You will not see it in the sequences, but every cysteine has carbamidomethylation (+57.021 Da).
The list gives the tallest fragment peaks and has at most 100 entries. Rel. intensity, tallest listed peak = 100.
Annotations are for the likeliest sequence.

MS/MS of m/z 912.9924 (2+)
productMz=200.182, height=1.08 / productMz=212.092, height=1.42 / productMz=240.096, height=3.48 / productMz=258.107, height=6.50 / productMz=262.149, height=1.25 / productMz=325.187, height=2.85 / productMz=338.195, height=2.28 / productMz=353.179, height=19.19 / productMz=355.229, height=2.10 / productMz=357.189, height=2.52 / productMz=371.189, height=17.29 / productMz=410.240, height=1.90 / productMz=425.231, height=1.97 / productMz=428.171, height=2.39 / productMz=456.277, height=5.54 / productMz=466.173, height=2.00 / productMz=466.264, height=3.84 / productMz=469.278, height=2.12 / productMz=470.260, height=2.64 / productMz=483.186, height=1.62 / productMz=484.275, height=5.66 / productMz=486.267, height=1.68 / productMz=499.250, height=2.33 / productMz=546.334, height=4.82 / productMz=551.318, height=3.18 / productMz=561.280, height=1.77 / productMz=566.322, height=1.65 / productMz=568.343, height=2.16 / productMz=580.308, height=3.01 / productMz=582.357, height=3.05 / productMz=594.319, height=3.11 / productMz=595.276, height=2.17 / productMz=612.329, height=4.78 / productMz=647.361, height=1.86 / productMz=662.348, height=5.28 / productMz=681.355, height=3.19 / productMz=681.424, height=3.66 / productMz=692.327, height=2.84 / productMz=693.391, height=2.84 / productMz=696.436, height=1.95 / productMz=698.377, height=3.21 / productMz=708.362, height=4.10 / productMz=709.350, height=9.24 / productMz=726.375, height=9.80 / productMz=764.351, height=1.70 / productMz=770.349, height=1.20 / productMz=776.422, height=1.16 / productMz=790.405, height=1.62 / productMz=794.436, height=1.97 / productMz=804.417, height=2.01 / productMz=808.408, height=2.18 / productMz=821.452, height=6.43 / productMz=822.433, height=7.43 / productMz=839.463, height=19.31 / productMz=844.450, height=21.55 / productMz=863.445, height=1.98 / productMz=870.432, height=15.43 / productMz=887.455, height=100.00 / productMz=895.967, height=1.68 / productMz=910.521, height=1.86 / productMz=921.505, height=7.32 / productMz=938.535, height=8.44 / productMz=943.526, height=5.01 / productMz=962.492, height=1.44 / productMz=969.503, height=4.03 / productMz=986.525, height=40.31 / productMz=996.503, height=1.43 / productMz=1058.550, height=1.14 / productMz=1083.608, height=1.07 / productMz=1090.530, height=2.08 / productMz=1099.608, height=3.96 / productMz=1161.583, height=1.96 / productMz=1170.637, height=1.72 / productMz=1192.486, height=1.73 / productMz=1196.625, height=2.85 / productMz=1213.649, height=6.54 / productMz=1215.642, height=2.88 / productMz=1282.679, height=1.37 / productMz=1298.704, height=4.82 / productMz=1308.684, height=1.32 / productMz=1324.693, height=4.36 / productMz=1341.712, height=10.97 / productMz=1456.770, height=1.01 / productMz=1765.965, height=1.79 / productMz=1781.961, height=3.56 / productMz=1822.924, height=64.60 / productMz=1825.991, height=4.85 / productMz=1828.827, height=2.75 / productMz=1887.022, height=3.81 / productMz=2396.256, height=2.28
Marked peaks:
- 240.096: b2-H2O+
- 258.107: b2+
- 262.149: y2+
- 353.179: b3-H2O+
- 371.189: b3+
- 456.277: a4+
- 466.264: b4-H2O+
- 469.278: int(LIQN)
- 484.275: b4+
- 546.334: y4+
- 594.319: b5-H2O+
- 612.329: b5+
- 662.348: y11-H2O++
- 698.377: a6+
- 708.362: b6-H2O+
- 709.350: b6-NH3+
- 726.375: b6+
- 790.405: y6+
- 821.452: b7-H2O+
- 822.433: b7-NH3+
- 839.463: b7+
- 870.432: y7-NH3+
- 887.455: y7+
- 921.505: b8-NH3+
- 938.535: b8+
- 969.503: y8-NH3+
- 986.525: y8+
- 1099.608: y9+
- 1196.625: y10-NH3+
- 1213.649: y10+
- 1324.693: y11-NH3+
- 1341.712: y11+
Hits:
1. EQLIQNLVPEDK(carb)LSR, probability 0.90
Modifications: carbamylation on K12 | Mass error: -2.1 ppm | Cleavages seen: 10 of 14 | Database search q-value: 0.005 | Protein match: L-lactate dehydrogenase C chain (Ldhc, P00342) | Protein positions: 6-20 | Order not shown by the fragments: E1-Q2, E10-D11, K12-L13, S14-R15

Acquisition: The material is from Mus musculus. Proteins were proteolysed with trypsin. Data acquired on timsTOF Pro. Fragment m/z values are singly charged equivalents where a charge could be assigned, and as recorded otherwise.